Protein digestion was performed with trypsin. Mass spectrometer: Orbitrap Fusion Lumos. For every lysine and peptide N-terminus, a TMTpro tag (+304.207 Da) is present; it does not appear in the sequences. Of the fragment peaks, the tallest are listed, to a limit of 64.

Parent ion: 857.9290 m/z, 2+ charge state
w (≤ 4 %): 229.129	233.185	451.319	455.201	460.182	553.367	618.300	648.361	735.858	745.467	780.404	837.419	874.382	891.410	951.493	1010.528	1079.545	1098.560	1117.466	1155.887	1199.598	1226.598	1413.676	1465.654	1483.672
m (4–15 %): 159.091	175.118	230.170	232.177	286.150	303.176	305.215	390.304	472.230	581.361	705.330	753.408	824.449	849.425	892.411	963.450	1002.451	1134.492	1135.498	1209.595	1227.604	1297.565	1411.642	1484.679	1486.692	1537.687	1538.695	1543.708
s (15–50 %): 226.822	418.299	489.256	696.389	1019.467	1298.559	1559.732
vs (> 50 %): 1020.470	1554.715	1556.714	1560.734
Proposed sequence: LYDGAWSEWGAR - confident
PTMs: only the fixed ones
Precursor error: -0.1 ppm
Bonds covered: 10 of 11
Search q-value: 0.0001
Neutral mass: 1713.843 Da
Residues whose order the peaks leave open: G10-A11
Identified fragments:
175.118 y1+
303.176 y3+
489.256 y4+
618.300 y5+
705.330 y6+
891.410 y7+
1019.467 y9+
1134.492 y10+
1297.565 y11+
418.299 b1+
581.361 b2+
696.389 b3+
753.408 b4+
824.449 b5+
1010.528 b6+
1226.598 b8+
229.129 y2-NH3+
286.150 y3-NH3+
472.230 y4-NH3+
874.382 y7-NH3+
1117.466 y10-NH3+
1079.545 b7-H2O+
390.304 a1+
553.367 a2+
460.182 internal-SEWG
159.091 W immonium
305.215 whole tag